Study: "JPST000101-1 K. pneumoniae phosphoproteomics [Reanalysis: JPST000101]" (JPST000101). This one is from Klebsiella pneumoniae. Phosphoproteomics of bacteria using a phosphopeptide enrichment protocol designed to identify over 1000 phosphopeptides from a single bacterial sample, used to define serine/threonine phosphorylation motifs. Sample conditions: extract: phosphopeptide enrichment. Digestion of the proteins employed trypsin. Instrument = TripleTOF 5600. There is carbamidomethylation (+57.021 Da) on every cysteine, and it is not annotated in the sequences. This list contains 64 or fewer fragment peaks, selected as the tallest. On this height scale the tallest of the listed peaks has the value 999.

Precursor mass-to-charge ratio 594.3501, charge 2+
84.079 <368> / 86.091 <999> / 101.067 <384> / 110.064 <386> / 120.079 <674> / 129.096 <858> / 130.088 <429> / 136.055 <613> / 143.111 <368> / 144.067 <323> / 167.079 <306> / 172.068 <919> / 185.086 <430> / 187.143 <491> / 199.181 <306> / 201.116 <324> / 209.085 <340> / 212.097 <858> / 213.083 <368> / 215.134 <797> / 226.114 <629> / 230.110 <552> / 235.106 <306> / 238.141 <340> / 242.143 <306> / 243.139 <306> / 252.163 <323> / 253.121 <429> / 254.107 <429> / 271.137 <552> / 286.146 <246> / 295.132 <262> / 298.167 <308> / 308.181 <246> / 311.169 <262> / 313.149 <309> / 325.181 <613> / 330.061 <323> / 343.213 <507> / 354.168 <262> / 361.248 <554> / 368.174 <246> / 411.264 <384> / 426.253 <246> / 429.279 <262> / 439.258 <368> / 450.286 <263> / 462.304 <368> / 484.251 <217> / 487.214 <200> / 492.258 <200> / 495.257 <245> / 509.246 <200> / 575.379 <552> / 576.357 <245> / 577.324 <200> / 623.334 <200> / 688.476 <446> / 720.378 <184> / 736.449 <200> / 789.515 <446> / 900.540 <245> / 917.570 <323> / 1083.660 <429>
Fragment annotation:
361.25 y3
575.38 y5
789.52 y7
917.57 y8
172.07 b2
271.14 b3
130.09 y1-NH3
900.54 y8-NH3
450.29 y8-H2O^2
Proposed sequence: NGVQTLLTTLK (90%)
PTMs: none | Molecular formula: C52H94N14O17 | Precursor error: -5.5 ppm | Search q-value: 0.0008